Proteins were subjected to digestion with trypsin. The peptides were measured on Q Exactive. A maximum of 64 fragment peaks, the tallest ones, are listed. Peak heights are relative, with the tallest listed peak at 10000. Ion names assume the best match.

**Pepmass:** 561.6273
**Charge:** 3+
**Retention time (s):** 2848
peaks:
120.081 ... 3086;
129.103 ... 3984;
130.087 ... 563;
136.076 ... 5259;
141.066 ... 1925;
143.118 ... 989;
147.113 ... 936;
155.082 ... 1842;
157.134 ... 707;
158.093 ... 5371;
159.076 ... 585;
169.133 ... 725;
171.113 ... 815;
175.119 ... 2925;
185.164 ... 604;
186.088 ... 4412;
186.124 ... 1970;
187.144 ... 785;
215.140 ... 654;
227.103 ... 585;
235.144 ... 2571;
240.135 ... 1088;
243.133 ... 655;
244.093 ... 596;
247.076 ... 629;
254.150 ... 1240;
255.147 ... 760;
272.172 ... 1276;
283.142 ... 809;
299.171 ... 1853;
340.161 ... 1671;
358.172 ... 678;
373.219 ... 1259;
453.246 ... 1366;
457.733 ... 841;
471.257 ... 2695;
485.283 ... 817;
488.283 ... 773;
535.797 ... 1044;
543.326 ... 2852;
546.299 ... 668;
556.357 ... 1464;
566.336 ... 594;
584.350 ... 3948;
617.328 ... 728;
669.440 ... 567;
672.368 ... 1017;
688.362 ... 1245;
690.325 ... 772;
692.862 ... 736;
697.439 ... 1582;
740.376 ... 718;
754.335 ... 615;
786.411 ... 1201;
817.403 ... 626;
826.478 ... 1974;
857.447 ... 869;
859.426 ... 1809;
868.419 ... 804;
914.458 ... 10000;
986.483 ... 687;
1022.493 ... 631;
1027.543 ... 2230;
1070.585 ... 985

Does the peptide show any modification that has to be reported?
The answer is no.

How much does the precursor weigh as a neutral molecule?
1681.860 Da, obtained as 3 × (m/z − 1.00728).

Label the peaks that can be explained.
{"175.119": "y1 +R", "488.283": "y4 +EAL", "617.328": "y5 +E", "688.362": "y6 +A", "817.403": "y7 +E", "914.458": "y8 +P", "457.733": "y8++", "1027.543": "y9 +L", "692.862": "y13++", "186.088": "b2 +NA", "299.171": "b3 +L", "471.257": "y4-NH3", "158.093": "a2", "358.172": "internal GDGK"}

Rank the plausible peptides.
NALGDGKLPEAEEALR (confidence 0.99)
Probably co-isolated: RLGASVLEANEGLTPR (3+), giving y2 272.172, y3 373.219, b5 485.283, y5 543.326, b6 584.350, y6 672.368, b7 697.439, y7 786.411, b8 826.478, y8 857.447